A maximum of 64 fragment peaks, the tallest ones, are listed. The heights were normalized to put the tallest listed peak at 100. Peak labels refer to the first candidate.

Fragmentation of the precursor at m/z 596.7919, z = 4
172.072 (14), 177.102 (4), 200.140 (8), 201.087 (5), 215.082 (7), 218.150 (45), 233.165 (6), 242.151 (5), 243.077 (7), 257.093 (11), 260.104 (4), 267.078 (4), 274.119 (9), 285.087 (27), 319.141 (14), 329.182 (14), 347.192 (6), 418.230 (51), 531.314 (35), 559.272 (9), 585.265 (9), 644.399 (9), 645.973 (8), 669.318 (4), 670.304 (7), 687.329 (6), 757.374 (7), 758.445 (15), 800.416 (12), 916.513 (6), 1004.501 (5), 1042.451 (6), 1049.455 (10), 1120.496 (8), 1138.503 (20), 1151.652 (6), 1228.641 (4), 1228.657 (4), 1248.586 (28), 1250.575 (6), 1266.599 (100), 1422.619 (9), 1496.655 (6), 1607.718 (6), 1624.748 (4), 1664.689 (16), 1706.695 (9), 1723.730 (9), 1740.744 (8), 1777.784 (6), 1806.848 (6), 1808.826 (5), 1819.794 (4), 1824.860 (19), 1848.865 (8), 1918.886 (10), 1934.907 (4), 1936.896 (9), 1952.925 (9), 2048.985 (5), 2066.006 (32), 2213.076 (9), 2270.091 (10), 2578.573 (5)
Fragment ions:
y4+	418.23
y2+	218.15
y5+	531.31
y19+	2066.01
b10-H2O+	1138.50
y17+	1824.86
y7+	758.45
y3-H2O+	329.18
b3+	319.14
b2+	172.07
y21+	2270.09
y20+	2213.08
y6+	644.40
b16-NH3+	1723.73
y18+	1952.93
internal PSQSAN	585.27
b16+	1740.74
y2-H2O+	200.14
y21+++	757.37
y3+	347.19
y15-NH3+	1607.72
y17-H2O+	1806.85
y9+	916.51
y14+	1496.66
internal AE	201.09
y19-NH3+	2048.99
internal IQ	242.15
y12+	1228.66
y15+	1624.75
y18-H2O+	1934.91
Sequence: NGFIQSLKDDPSQSANLLAEAK with a potassium ion in place of a proton (+37.956 Da); the site is not settled
Estimated confidence: 90%
Protein: Immunoglobulin G-binding protein A (spa, P38507)
Neutral mass: 2383.138 Da

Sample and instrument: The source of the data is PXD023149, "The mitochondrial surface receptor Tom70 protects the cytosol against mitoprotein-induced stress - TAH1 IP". The sample was taken from Saccharomyces cerevisiae. Recorded for this sample: material: cell lysate; extract: GFP-Trap immunoprecipitate. The proteins were cleaved with trypsin. Analysis was carried out on Q Exactive HF. Fragments with a clear isotope pattern were recalculated as singly charged ions.